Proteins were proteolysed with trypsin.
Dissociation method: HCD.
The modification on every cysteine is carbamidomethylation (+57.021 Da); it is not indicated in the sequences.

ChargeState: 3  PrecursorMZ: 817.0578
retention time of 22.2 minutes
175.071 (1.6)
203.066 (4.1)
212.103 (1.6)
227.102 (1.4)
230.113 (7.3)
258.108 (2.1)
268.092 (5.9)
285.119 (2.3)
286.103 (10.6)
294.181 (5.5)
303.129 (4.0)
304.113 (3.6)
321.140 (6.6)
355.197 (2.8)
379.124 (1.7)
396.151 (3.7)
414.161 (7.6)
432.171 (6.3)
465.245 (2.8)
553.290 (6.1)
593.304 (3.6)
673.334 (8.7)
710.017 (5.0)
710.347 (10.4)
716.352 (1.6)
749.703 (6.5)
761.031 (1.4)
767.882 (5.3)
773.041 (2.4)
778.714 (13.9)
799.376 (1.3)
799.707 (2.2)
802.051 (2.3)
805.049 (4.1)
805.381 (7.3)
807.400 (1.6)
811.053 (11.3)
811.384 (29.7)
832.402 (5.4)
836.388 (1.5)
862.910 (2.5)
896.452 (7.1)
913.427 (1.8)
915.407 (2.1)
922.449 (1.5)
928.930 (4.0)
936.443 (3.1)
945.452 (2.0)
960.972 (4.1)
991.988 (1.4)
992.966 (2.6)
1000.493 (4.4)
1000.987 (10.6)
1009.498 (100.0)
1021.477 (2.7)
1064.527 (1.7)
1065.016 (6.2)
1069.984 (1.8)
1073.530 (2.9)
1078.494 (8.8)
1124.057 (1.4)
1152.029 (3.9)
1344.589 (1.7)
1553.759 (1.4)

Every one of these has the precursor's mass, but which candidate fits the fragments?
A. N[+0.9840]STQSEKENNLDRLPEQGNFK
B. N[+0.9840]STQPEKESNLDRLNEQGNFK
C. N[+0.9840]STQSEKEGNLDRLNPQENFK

Answer: B

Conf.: 0.99
Ions assigned:
175.071 → a2
203.066 → b2
212.103 → internal TQ-H2O
227.102 → internal PE
230.113 → internal TQ
258.108 → internal EQ
286.103 → b3-H2O
294.181 → y2
304.113 → b3
355.197 → internal PEK
414.161 → b4-H2O
432.171 → b4
465.245 → y4
553.290 → y9++
593.304 → y5
749.703 → y19+++
767.882 → y13++
778.714 → y20+++
811.053 → parent-H2O+++
811.384 → parent-NH3+++
832.402 → y14++
836.388 → y7
896.452 → y15++
915.407 → b8
928.930 → b16++
960.972 → y16++
992.966 → b17++
1000.493 → y17-H2O++
1000.987 → y17-NH3++
1009.498 → y17++
1021.477 → b18++
1064.527 → y18-H2O++
1065.016 → y18-NH3++
1069.984 → b19-NH3++
1073.530 → y18++
1078.494 → b19++
1124.057 → y19++
1152.029 → b20++
1344.589 → b12